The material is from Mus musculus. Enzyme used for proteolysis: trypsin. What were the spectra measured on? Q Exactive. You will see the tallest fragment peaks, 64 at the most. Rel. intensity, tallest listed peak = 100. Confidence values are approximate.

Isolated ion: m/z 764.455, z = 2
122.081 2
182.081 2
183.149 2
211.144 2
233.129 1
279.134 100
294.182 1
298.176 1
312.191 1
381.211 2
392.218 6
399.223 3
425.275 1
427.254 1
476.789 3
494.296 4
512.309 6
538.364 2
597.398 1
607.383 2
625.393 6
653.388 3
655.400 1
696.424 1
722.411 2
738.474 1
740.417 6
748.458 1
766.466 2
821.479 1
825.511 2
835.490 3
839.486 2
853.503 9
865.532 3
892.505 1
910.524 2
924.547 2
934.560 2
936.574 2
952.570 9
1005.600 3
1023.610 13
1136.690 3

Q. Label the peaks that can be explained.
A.
- y1 +Y, 182.081
- y2 +P, 279.134
- y3 +L, 392.218
- b3 +SPL, 298.176
- b4 +T, 399.223
- b5 +L, 512.309
- b6 +I, 625.393
- b7 +D, 740.417
- b8 +L, 853.503
- b9 +V, 952.570
- b10 +A, 1023.610
- b11 +I, 1136.690
- b4-H2O, 381.211
- b5-H2O, 494.296
- b6-H2O, 607.383
- b7-H2O, 722.411
- b8-H2O, 835.490
- b9-H2O, 934.560
- b10-H2O, 1005.600
- a6, 597.398
- a8, 825.511
- int PL-CO, 183.149
- int PL, 211.144
- int PLT-H2O, 294.182
- int PLT, 312.191
- int PLTL, 425.275
- int PLTLID, 653.388

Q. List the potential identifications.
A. SPLTLIDLVAILPY [99%]

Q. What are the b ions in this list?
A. b3, b4, b5, b6, b7, b8, b9, b10 and b11.